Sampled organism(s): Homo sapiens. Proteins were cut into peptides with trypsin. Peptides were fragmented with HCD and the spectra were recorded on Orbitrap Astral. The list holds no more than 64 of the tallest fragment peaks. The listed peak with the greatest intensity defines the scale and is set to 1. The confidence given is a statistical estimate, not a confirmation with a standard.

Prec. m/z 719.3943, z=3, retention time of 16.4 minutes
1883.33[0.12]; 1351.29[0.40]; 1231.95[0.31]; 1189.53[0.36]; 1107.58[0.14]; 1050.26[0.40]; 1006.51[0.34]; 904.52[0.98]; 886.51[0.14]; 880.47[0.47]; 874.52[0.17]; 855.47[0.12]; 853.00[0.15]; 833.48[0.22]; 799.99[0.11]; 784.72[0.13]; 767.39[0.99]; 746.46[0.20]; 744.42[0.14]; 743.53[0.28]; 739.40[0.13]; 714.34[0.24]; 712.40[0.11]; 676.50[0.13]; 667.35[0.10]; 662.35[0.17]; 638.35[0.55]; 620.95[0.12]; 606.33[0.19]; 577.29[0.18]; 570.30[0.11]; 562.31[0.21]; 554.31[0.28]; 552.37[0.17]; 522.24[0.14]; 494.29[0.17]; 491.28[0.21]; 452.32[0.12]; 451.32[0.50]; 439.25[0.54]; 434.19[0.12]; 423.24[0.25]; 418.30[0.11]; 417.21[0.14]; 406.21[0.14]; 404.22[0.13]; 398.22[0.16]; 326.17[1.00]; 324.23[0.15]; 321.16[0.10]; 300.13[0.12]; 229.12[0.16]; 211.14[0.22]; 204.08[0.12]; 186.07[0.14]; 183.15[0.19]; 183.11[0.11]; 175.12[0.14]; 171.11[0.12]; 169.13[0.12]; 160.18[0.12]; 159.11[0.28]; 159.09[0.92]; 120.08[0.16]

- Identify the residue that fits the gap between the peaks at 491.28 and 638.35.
  Gap 147.07: phenylalanine (F), residue mass 147.07.

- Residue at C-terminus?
  Arginine [R].

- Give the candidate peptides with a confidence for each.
  [TMTpro]-DAFELWSVASPLIFTR
How sure: 0.99
Could also be: n/a

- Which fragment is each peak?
  F immonium 120.08
W immonium 159.09
y1 175.12
PLI internal 324.23
y3-NH3 406.21
y3 423.24
b2 491.28
b3 638.35
y6 746.46
b4 767.39
y7 833.48
b5 880.47
y8-H2O 886.51
y8 904.52